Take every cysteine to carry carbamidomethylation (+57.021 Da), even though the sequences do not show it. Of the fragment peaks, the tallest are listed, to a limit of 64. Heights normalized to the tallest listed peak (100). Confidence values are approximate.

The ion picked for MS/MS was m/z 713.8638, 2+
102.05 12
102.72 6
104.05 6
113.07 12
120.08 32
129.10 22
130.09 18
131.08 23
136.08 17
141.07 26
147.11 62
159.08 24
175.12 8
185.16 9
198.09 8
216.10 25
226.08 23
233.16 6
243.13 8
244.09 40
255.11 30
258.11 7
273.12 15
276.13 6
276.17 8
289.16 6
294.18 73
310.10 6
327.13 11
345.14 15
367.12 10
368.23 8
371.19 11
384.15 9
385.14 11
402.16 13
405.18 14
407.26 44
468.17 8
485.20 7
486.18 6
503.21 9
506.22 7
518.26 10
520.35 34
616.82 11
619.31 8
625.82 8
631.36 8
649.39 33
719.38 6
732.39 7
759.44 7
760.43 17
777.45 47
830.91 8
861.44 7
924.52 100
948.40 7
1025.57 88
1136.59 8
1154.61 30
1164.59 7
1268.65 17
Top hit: GTNETFQELLFK [near certain, 99%]
Mods: none
Molecular formula: C65H99N15O21
Mass error: -0.7 ppm
Intensity explained: 86%
Species: Marchantia polymorpha
Precursor neutral mass: 1425.713 Da
Annotated peaks: 147.11: y1, 294.18: y2, 407.26: y3, 520.35: y4, 649.39: y5, 777.45: y6, 924.52: y7, 1025.57: y8, 1154.61: y9, 1268.65: y10, 159.08: b2, 273.12: b3, 402.16: b4, 503.21: b5, 129.10: y1-H2O, 130.09: y1-NH3, 276.17: y2-H2O, 759.44: y6-H2O, 760.43: y6-NH3, 1136.59: y9-H2O, 625.82: y10-H2O²⁺, 141.07: b2-H2O, 255.11: b3-H2O, 384.15: b4-H2O, 385.14: b4-NH3, 485.20: b5-H2O, 486.18: b5-NH3, 131.08: a2, 198.09: internal TN-H2O, 216.10: internal TN, 226.08: internal NE-H2O, 243.13: internal EL, 244.09: internal NE, 258.11: internal QE, 276.13: internal FQ, 327.13: internal TNE-H2O, 345.14: internal TNE, 371.19: internal QEL, 405.18: internal FQE, 506.22: internal ETFQ, 518.26: internal FQEL, 102.05: immonium E, 120.08: immonium F

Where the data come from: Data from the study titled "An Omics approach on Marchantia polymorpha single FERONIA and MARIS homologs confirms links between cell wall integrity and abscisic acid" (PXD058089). Species sampled: Marchantia polymorpha. The sample: run type: fraction series; material: thallus with rhizoids; pooled conditions: Tak-1, Tak-2, Mpfer-1, Mpmri-1; extract: strong cation exchange fractionation; fraction: SCX fraction 7. Protein digestion was performed with trypsin. Spectra were recorded on Q Exactive Plus using HCD fragmentation.